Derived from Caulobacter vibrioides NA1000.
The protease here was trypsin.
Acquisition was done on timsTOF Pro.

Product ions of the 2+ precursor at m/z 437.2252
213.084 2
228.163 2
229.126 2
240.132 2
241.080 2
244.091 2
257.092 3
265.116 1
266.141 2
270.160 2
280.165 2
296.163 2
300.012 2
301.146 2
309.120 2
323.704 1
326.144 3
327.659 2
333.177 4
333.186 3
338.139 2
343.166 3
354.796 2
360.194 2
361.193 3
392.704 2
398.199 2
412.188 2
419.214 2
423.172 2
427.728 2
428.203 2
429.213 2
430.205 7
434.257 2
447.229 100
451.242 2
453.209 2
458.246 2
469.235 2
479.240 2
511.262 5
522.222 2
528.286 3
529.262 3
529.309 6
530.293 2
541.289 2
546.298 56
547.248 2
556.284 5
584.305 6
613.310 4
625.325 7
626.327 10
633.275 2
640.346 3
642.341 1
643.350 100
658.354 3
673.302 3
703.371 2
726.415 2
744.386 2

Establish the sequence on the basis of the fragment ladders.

The precursor appears at m/z 437.2252 with charge 2+; its neutral mass is 872.436 Da.

For the y series, read from the C-terminus and start from water plus a proton (19.018):
y 360.194: +341.176 = residues left unassigned
y 447.229: +87.035 = S
y 546.298: +99.069 = V
y 643.350: +97.052 = P
y 744.386: +101.036 = T
The last y ion falls 129.06 short of MH+, which corresponds to E

Putting the steps together: ETPVS<gap 341.176>. This is not a full sequence.

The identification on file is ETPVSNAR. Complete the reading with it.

341.176 = NAR (calculated 341.181)
Whole peptide: calculated 872.435 Da, measured 872.436.

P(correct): 0.99
What each peak is: 447.229 = y4; 643.350 = y6; 546.298 = y5; 626.327 = y6-NH3; 430.205 = y4-NH3; 528.286 = y5-H2O; 343.166 = y3-NH3; 213.084 = b2-H2O; 398.199 = PVSN internal; 469.235 = PVSNA internal; 229.126 = y2-NH3; 429.213 = y4-H2O; 360.194 = y3; 744.386 = y7